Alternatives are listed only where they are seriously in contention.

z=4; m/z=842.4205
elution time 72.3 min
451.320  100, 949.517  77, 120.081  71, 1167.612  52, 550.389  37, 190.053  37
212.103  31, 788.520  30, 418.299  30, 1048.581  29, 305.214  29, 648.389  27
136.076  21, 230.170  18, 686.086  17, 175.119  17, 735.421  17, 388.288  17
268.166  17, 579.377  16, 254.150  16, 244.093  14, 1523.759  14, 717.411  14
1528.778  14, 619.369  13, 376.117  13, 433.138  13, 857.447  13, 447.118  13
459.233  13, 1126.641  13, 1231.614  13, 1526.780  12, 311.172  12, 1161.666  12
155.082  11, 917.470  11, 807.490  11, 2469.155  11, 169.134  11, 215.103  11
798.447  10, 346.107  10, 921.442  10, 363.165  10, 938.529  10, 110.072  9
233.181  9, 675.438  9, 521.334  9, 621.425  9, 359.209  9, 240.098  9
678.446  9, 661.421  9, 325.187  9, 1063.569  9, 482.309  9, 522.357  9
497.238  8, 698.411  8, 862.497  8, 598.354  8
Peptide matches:
#1 (+42.01)-M(+15.99)EGGFGSDFGGSGSGK(+304.21)LDPGLIMEQVK(+304.21) [90%]
PTMs: acetylation on the N-terminus, oxidation on M1, a TMTpro tag on K16 and a TMTpro tag on K27 | Elemental formula: C134[13C]14H234N32[15N]4O48S2 | Error: -7.1 ppm | Matched intensity: 33% | Cleavages seen: 9 of 26 | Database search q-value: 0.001 | Species: Homo sapiens | Precursor neutral mass: 3365.653 Da | Residues whose order the peaks leave open: E2-G3, F5-L17, D18-I22
Labelled peaks: 451.320 y1, 550.389 y2, 678.446 y3, 807.490 y4, 938.529 y5, 717.411 y10++, 190.053 b1, 376.117 b3, 433.138 b4, 661.421 y3-NH3, 244.093 internal-EGG, 268.166 internal-PGL, 120.081 immonium F, 305.214 cleaved tag

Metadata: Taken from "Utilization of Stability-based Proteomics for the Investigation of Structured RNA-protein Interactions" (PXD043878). This one is from Homo sapiens. Conditions of this sample: strain: LNCaP; material: nuclear lysate. Digest: trypsin. Tandem mass spectra were obtained on Orbitrap Exploris 480 by means of HCD fragmentation.